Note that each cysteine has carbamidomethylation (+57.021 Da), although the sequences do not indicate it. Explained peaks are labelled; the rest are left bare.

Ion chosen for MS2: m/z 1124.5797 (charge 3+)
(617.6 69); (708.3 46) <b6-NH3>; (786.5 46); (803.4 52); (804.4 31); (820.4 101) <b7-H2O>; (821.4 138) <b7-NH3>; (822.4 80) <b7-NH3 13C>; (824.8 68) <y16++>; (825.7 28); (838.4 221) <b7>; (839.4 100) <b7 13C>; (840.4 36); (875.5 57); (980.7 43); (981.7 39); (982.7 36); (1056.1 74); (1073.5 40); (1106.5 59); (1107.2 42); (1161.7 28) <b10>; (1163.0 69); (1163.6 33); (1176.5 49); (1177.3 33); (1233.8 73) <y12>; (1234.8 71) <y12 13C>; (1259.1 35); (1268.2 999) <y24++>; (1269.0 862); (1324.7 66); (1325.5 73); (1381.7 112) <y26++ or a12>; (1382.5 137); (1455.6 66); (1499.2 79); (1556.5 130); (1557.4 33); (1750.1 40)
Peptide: TCDSFNIPILTFVDTPGFLPGVGQEHAGIIR
Confidence: 90%
Modifications: only the fixed ones
Theoretical neutral mass: 3370.7020 Da
Backbone bonds with an ion: 4 of 30
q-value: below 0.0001
Neutral mass: 3370.717 Da

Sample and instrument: Sample origin: Cutibacterium granulosum DSM 20700. The digesting enzyme was trypsin. Run on Orbitrap Fusion Lumos, fragmented with CID. Fragment m/z values are accurate only to about 0.5.